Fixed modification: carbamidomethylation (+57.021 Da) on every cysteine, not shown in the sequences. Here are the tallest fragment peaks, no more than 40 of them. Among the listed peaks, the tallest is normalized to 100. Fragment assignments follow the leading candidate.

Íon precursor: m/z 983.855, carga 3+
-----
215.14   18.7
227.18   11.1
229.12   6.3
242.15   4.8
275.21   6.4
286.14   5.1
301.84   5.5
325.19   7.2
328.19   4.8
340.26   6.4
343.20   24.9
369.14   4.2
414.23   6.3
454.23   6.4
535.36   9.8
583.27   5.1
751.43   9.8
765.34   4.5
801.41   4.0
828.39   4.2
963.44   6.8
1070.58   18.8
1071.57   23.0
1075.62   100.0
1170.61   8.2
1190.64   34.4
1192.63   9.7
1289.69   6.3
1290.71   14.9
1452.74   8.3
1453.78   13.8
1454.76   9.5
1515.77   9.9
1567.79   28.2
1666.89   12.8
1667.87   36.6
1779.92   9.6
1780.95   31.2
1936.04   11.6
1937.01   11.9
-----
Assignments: y_2 (275.21), y_4 (535.36), y_6 (751.43), y_9 (1075.62), y_10 (1190.64), y_13 (1567.79), y_14 (1666.89), y_17 (1936.04), b_2 (215.14), b_3 (343.20), b_4 (414.23), b_12 (1170.61), b_3-H2O (325.19), b_5-NH3 (454.23), b_6-NH3 (583.27), int. EV (229.12), int. LQ (242.15), int. GEV (286.14), int. IVD (328.19)
Hits:
  TLQAGEVESVGVIVDYVDPNLTDFIKK (high, 99%)
PTMs: none
Formula: C133H213N31O44
Monoisotopic mass: 2948.5383 Da
Matched intensity: 55%
Cleavages seen: 12 of 26
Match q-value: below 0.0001
From protein: Peptide hydrolase (SMACR_01126, A0A8S8ZU21)
Protein's organism: Sordaria macrospora
Precursor neutral mass: 2948.543 Da
Residues whose order the peaks leave open: T1-L2, G5-V10, G11-V12, D15-V17, P19-L21, T22-D23, F24-I25

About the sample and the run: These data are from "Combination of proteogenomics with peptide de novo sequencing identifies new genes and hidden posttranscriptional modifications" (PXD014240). Biological source: Sordaria macrospora. Sample conditions: strain: R19027 (wild type); genotype: wild type; genome: PRJNA391581; material: mycelium; time: 7 days; medium: BMM liquid medium; method: trypsin digestion, pH 8. The proteins were cleaved with trypsin.